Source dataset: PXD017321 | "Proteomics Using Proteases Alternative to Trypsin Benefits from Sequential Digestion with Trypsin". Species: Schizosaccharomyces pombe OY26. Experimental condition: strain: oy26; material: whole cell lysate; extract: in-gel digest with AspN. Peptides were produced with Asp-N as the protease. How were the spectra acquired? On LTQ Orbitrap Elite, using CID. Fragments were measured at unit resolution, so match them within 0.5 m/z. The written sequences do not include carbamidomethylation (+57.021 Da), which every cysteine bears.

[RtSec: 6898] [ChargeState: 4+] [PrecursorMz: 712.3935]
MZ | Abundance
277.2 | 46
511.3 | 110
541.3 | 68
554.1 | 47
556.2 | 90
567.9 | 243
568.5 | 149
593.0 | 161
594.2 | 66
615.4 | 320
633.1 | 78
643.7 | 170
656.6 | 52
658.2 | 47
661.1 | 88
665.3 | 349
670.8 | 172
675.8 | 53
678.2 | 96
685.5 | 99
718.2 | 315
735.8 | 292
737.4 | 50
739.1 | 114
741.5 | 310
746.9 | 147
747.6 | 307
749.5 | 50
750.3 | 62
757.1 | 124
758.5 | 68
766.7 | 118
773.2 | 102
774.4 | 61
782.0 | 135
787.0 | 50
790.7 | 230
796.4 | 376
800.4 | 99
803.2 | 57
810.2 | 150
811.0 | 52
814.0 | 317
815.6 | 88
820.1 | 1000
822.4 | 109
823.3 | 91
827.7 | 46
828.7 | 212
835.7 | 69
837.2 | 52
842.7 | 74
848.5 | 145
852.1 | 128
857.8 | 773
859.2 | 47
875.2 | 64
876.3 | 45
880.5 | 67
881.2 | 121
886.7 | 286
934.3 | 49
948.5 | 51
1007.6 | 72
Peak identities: 277.2 is y3, 541.3 is b5, 822.4 is b8, 511.3 is b10^2+, 567.9 is b11^2+, 739.1 is b14^2+, 803.2 is b15^2+, 718.2 is b20^3+, 796.4 is b22^3+, 820.1 is b23^3+, 857.8 is b24^3+, 886.7 is b25^3+
Likeliest peptide: DAKLLPAIKAIPNMKEYLAASFALSNG, probability 0.99
Monoisotopic mass: 2845.5412 Da; Intensity explained: 36%; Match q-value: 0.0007; Source protein: Large ribosomal subunit protein eL6 (rpl6, P79071); Residues: 161-187